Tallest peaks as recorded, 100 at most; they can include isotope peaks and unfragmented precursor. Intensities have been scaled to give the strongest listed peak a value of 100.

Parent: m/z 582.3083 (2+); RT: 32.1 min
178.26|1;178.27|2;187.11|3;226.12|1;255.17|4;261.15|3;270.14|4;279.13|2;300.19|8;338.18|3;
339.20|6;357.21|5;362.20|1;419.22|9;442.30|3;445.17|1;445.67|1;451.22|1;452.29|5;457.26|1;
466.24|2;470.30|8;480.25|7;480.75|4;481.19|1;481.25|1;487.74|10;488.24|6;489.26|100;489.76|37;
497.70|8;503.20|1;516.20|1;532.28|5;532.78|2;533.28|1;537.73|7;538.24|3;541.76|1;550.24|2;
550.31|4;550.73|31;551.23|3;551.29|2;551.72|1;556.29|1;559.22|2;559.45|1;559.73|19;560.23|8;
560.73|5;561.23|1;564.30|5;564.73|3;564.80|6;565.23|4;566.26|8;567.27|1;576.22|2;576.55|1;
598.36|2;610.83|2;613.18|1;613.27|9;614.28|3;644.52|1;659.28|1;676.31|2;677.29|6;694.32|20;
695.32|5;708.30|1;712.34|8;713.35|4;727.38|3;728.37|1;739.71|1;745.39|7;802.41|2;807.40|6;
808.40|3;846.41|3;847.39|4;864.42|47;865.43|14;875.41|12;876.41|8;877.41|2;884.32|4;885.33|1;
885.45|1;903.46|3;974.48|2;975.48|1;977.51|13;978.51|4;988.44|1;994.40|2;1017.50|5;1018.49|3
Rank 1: SVIGLQM[Oxidation]GTNK - confident
Modified residues: oxidation on M7; Molecular formula: C48H86N14O17S; Theoretical neutral mass: 1162.6016 Da; Precursor mass error: +0.4 ppm; Explained intensity: 60%; Backbone bonds with an ion: 9 of 10; From protein: Calponin-3 (CNN3, Q15417); Protein positions: 162-172; Precursor neutral mass: 1162.602 Da; Order taken from the database: S1-V2
Ion assignments:
b2: 187.11
y2: 261.15
b3: 300.19
b4-H2O: 339.20
b4: 357.21
y3: 362.20
y4: 419.22
a5: 442.30
b5-H2O: 452.29
y9-CH4SO++: 457.26
b5: 470.30
y9-H2O++: 480.25
y9-NH3++: 480.75
y9-NH3++ iso1: 481.25
y9++: 489.26
y9++ iso1: 489.76
y5: 566.26
y5 iso1: 567.27
b6: 598.36
y6-H2O: 676.31
y6-NH3: 677.29
y6: 694.32
y6 iso1: 695.32
b7-H2O: 727.38
b7: 745.39
b8: 802.41
y7: 807.40
y7 iso1: 808.40
y8-H2O: 846.41
y8-NH3: 847.39
y8: 864.42
y8 iso1: 865.43
b9-H2O: 885.45
b9: 903.46
y9: 977.51
y9 iso1: 978.51
b10: 1017.50

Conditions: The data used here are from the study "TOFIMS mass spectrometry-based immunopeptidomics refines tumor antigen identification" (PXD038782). The biological source of the sample is Homo sapiens. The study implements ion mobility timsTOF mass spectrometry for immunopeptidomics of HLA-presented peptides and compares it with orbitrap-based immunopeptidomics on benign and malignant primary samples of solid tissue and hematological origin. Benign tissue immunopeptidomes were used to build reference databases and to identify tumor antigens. Conditions of this sample: extract: HLA ligand immunoaffinity purification; method: Orbitrap Fusion Lumos DDA. Prep note: protease digestion skipped. The spectra were recorded with CID fragmentation.